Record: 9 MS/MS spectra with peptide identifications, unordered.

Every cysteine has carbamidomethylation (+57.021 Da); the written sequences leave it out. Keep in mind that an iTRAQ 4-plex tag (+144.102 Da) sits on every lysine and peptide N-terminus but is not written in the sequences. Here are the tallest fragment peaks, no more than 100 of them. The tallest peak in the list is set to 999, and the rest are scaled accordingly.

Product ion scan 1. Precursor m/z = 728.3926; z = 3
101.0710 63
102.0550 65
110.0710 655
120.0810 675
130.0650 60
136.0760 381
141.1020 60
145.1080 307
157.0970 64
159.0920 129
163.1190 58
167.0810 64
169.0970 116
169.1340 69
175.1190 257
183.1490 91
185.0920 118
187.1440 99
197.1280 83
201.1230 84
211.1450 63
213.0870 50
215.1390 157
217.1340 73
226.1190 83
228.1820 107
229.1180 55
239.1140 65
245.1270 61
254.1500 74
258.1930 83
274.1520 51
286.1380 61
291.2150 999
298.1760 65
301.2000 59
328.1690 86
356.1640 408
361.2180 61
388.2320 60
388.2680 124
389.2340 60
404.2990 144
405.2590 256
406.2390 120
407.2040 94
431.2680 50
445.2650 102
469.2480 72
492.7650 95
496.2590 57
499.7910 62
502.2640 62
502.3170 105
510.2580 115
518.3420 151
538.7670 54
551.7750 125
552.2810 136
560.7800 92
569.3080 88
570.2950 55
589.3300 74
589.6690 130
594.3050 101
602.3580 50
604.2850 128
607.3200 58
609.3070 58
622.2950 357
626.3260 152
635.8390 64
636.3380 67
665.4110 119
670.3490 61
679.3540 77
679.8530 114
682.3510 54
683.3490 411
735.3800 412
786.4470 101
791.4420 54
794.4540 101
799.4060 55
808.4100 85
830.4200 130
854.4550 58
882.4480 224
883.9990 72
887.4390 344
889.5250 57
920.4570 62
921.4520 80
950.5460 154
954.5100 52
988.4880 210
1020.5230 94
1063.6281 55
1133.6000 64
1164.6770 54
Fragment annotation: 291.22 y1 +K; 405.26 y2 +N; 518.34 y3 +L; 665.41 y4 +F; 794.45 y5 +E; 950.55 y7 +GV; 1063.63 y8 +I; 1164.68 y9 +T; 407.20 b2 +FD; 622.30 b4 +SQ; 735.38 b5 +L; 882.45 b6 +F; 510.26 b7++ +H; 560.78 b8++ +T; 388.23 y2-NH3; 604.29 b4-H2O; 551.78 b8-H2O++; 594.31 a4; 854.46 a6; 286.14 int. GVE; 101.07 imm Q; 102.06 imm E; 110.07 imm H; 120.08 imm F; 145.11 whole tag; 552.28 b8-H2O++ M+1
Suggested sequence: FDSQLFHTIGVEFLNK - secure, 99%
Explained intensity: 43%

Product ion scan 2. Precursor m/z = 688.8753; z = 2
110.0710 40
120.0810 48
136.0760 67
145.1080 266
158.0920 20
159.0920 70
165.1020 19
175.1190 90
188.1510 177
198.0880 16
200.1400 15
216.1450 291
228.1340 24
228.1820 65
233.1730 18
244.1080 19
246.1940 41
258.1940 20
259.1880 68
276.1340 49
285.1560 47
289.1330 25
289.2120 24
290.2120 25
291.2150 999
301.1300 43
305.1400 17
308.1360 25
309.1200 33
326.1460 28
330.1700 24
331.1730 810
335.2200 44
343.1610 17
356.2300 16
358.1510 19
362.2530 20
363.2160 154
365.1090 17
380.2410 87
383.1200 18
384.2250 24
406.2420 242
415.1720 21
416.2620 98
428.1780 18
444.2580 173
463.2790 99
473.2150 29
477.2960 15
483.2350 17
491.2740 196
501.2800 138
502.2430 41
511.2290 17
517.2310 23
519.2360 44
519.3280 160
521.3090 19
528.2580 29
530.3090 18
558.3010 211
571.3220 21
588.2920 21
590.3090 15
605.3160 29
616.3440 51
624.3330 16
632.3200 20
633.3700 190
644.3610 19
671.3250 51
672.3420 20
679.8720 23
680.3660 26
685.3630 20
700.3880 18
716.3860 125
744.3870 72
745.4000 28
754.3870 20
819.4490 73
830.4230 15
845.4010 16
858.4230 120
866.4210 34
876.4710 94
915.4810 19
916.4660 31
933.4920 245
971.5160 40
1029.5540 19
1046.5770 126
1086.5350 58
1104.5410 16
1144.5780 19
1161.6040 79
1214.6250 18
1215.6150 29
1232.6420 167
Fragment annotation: 291.22 y1 +K; 406.24 y2 +D; 519.33 y3 +L; 633.37 y4 +N; 819.45 y5 +W; 876.47 y6 +G; 933.49 y7 +G; 1046.58 y8 +L; 1161.60 y9 +D; 216.15 b1 +A; 331.17 b2 +D; 444.26 b3 +L; 501.28 b4 +G; 558.30 b5 +G; 744.39 b6 +W; 858.42 b7 +N; 971.52 b8 +L; 1086.54 b9 +D; 616.34 y4-NH3; 915.48 y7-H2O; 916.47 y7-NH3; 1029.55 y8-NH3; 1144.58 y9-NH3; 188.15 a1; 416.26 a3; 530.31 a5; 716.39 a6; 830.42 a7; 679.87 prec-H2O++; 680.37 prec-NH3++; 200.14 int. NL-CO; 228.13 int. NL; 244.11 int. GW; 301.13 int. WN; 343.16 int. NLD; 358.15 int. GWN; 415.17 int. GGWN; 159.09 imm W; 145.11 whole tag
Suggested sequence: ADLGGWNLDK - secure, 99%
Explained intensity: 69%; Taxon: Mus musculus

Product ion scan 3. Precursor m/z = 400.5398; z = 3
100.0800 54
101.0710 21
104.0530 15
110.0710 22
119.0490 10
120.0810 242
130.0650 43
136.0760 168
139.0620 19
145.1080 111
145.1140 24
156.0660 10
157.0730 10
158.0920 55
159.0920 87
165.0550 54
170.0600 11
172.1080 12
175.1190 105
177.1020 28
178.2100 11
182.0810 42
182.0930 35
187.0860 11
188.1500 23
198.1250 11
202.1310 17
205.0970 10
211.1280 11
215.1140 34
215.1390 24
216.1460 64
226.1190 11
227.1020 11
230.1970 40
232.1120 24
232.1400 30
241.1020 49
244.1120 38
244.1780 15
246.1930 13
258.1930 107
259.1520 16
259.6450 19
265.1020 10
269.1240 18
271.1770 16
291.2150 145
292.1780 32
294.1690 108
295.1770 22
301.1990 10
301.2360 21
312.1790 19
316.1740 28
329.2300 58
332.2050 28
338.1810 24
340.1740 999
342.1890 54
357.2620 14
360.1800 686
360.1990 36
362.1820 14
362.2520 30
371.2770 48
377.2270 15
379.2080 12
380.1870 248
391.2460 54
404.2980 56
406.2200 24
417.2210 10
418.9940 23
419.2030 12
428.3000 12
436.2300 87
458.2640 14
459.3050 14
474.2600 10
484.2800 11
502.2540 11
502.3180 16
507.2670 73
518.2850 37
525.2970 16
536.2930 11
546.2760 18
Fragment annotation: 175.12 y1 +R; 232.14 y2 +G; 379.21 y3 +F; 436.23 y4 +G; 507.27 y5 +A; 202.13 b1 +G; 259.15 b2 +G; 360.20 b3 +T; 546.28 b4 +W; 158.09 y1-NH3; 215.11 y2-NH3; 362.18 y3-NH3; 419.20 y4-NH3; 342.19 b3-H2O; 332.21 a3; 518.29 a4; 120.08 imm F; 159.09 imm W; 145.11 whole tag
Suggested sequence: GGTWFAGFGR - secure, 99%
Explained intensity: 21%; Taxon: Mus musculus

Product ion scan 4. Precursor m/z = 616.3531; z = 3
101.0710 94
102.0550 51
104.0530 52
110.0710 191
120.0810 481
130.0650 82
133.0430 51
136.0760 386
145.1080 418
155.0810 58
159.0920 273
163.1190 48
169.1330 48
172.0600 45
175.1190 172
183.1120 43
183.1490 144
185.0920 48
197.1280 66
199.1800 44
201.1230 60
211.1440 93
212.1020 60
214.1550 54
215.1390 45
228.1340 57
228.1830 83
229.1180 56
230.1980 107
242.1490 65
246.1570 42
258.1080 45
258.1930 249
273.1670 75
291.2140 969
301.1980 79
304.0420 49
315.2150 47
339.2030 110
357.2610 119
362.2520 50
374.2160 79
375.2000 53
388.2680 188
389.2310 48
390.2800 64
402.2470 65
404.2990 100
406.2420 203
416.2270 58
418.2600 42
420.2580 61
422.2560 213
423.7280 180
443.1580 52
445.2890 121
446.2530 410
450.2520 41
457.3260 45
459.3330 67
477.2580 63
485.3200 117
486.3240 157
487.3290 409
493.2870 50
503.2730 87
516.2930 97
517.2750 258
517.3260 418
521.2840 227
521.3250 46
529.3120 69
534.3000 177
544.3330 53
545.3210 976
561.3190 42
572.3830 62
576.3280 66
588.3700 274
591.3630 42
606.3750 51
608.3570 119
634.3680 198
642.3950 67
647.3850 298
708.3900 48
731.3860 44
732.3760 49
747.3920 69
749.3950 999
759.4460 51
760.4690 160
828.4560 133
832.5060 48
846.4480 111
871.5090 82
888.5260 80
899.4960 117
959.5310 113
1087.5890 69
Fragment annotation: 291.21 y1 +K; 406.24 y2 +D; 534.30 y3 +Q; 647.39 y4 +L; 760.47 y5 +L; 888.53 y6 +Q; 273.17 b1 +Q; 374.22 b2 +T; 521.28 b3 +F; 634.37 b4 +I; 749.40 b5 +D; 846.45 b6 +P; 959.53 b7 +L; 1087.59 b8 +Q; 516.29 y3-H2O; 517.28 y3-NH3; 503.27 b3-H2O; 731.39 b5-H2O; 493.29 a3; 606.38 a4; 339.20 int. PLQ; 101.07 imm Q; 120.08 imm F; 145.11 whole tag
Suggested sequence: QTFIDPLQLLQDK - secure, 99%
Explained intensity: 39%; Taxon: Mus musculus

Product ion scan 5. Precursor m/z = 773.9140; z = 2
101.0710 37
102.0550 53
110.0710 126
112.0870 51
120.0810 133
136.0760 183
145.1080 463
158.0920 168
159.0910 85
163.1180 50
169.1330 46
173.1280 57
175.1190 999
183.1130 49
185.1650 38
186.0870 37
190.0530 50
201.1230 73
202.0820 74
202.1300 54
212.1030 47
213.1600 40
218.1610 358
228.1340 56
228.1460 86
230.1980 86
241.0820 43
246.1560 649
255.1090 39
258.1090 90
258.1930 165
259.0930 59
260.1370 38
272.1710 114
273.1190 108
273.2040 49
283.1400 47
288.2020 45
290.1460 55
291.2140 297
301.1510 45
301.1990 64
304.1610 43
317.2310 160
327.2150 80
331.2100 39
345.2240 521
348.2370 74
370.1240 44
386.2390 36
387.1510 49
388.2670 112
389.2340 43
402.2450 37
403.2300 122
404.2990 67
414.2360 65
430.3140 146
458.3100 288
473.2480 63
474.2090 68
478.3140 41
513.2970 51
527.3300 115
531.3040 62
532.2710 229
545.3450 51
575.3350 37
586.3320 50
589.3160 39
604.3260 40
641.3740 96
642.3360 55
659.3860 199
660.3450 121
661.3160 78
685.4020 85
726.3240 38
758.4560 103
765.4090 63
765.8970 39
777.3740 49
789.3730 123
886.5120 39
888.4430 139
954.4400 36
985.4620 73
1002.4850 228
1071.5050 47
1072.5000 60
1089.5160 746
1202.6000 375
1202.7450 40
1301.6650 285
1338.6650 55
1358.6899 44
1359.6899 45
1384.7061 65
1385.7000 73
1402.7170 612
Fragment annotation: 175.12 y1 +R; 290.15 y2 +D; 403.23 y3 +L; 532.27 y4 +E; 661.32 y5 +E; 789.37 y6 +Q; 888.44 y7 +V; 1002.49 y8 +N; 1089.52 y9 +S; 1202.60 y10 +L; 1301.67 y11 +V; 246.16 b1 +T; 345.22 b2 +V; 458.31 b3 +L; 545.35 b4 +S; 659.39 b5 +N; 758.46 b6 +V; 886.51 b7 +Q; 158.09 y1-NH3; 273.12 y2-NH3; 985.46 y8-NH3; 1071.51 y9-H2O; 1072.50 y9-NH3; 642.34 y11-H2O++; 327.22 b2-H2O; 527.33 b4-H2O; 641.37 b5-H2O; 218.16 a1; 317.23 a2; 430.31 a3; 173.13 int. LS-CO; 183.11 int. LS-H2O; 185.17 int. VL-CO; 201.12 int. LS; 202.08 int. SN; 213.16 int. VL; 228.13 int. VQ; 241.08 int. EE-H2O; 258.11 int. QE; 259.09 int. EE; 283.14 int. SNV-H2O; 301.15 int. SNV; 387.15 int. QEE; 414.24 int. VLSN; 101.07 imm Q; 102.06 imm E; 112.09 imm R-NH3; 145.11 whole tag
Suggested sequence: TVLSNVQEELDR - secure, 99%
Explained intensity: 66%; Taxon: Mus musculus

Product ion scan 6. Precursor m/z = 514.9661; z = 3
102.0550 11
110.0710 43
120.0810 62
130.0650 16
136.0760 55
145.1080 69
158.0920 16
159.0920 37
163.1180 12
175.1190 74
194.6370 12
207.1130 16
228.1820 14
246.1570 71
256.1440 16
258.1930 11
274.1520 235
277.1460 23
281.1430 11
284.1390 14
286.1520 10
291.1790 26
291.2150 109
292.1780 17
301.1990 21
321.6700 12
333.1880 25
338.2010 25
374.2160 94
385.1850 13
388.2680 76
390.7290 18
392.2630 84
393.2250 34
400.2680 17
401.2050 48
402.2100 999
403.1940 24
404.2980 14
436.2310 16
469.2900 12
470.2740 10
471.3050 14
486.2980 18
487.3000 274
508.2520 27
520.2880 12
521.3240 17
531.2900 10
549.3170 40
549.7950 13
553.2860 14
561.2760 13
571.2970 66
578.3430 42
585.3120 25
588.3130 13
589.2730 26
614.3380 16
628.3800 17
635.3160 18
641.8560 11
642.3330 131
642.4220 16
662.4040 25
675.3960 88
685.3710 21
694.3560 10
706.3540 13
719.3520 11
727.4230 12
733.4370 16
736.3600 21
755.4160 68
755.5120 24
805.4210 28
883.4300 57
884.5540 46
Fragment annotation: 291.22 y1 +K; 392.26 y2 +T; 578.34 y3 +W; 675.40 y4 +P; 338.20 y4++; 571.30 b5; 642.33 b6 +A; 755.42 b7 +L; 553.29 b5-H2O; 614.34 a6; 727.42 a7; 159.09 imm W; 145.11 whole tag
Suggested sequence: GGPSQALIPWTK - secure, 99%
Explained intensity: 20%; Taxon: Mus musculus

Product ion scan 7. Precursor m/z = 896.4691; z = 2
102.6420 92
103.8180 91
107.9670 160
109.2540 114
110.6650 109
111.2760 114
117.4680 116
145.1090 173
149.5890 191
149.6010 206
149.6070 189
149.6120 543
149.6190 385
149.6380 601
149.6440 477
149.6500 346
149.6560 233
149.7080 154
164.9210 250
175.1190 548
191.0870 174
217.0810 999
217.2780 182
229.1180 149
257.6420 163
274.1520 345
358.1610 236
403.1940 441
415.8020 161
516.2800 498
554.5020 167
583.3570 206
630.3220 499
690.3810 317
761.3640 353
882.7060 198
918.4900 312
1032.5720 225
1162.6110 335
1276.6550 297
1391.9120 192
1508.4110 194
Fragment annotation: 175.12 y1 +R; 690.38 y6; 918.49 y8 +VE; 1162.61 y10 +MI; 1276.66 y11 +N; 274.15 b1 +E; 403.19 b2 +E; 516.28 b3 +L; 630.32 b4 +N; 761.36 b5 +M; 358.16 int. VEE; 145.11 whole tag
Suggested sequence: EELNMIVEEVSSIR - secure, 99%
Explained intensity: 37%; Taxon: Mus musculus

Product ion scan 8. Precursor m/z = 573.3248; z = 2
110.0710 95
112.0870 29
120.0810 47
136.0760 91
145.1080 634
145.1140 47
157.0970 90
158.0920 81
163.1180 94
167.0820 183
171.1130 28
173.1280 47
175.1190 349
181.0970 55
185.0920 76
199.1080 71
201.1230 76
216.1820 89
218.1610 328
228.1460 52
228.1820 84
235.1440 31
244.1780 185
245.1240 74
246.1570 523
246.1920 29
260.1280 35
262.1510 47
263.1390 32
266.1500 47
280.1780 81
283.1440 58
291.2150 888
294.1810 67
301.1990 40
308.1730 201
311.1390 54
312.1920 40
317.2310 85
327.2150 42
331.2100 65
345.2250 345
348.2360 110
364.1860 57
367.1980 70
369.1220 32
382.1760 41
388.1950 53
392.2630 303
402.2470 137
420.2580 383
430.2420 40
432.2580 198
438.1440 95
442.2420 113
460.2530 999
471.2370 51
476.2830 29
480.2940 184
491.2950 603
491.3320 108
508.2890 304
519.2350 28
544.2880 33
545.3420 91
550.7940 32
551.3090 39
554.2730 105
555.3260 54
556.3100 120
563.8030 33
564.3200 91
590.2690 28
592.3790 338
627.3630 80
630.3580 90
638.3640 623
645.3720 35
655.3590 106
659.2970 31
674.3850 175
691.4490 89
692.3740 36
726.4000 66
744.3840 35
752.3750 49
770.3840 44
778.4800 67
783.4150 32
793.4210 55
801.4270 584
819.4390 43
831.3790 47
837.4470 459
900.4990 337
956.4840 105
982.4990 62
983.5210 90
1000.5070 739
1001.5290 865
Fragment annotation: 291.22 y1 +K; 420.26 y2 +E; 491.30 y3 +A; 638.36 y4 +F; 801.43 y5 +Y; 900.50 y6 +V; 246.16 b1 +T; 345.23 b2 +V; 508.29 b3 +Y; 655.36 b4 +F; 726.40 b5 +A; 402.25 y2-H2O; 783.42 y5-H2O; 442.24 y6-NH3++; 327.22 b2-H2O; 218.16 a1; 317.23 a2; 480.29 a3; 627.36 a4; 564.32 prec-H2O++; 382.18 int. YFA; 120.08 imm F; 136.08 imm Y; 145.11 whole tag
Suggested sequence: TVYFAEK - secure, 99%
Explained intensity: 43%; Taxon: Mus musculus

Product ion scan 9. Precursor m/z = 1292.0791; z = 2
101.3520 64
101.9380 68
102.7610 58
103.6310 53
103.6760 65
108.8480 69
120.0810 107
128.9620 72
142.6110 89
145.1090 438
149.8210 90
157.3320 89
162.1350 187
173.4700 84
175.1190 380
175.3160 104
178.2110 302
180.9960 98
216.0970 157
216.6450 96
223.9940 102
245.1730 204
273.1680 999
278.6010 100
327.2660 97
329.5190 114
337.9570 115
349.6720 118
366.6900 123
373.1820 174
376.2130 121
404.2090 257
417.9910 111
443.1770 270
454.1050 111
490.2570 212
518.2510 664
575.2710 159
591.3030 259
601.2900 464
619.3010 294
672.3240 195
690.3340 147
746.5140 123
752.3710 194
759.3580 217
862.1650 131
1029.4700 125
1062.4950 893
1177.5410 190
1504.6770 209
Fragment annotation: 175.12 y1 +R; 752.37 y6; 1062.50 y8 +YF; 1177.54 y9 +D; 1504.68 y12 +PTE; 273.17 b1 +Q; 404.21 b2 +M; 518.25 b3 +N; 619.30 b4 +T; 690.33 b5 +A; 373.18 y3-NH3; 601.29 b4-H2O; 672.32 b5-H2O; 759.36 b6-H2O; 245.17 a1; 376.21 a2; 490.26 a3; 591.30 a4; 216.10 int. NT; 443.18 int. PTED; 120.08 imm F; 145.11 whole tag
Suggested sequence: QMNTASSSQPTEDYFSQFNTR - secure, 99%
Explained intensity: 69%; Taxon: Mus musculus

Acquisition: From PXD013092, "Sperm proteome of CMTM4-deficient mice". This sample is of Mus musculus origin. Conditions of this sample: material: sperm; itraq mix: Cmtm4 knockout and wild type. The protease used was trypsin. MS instrument: Q Exactive.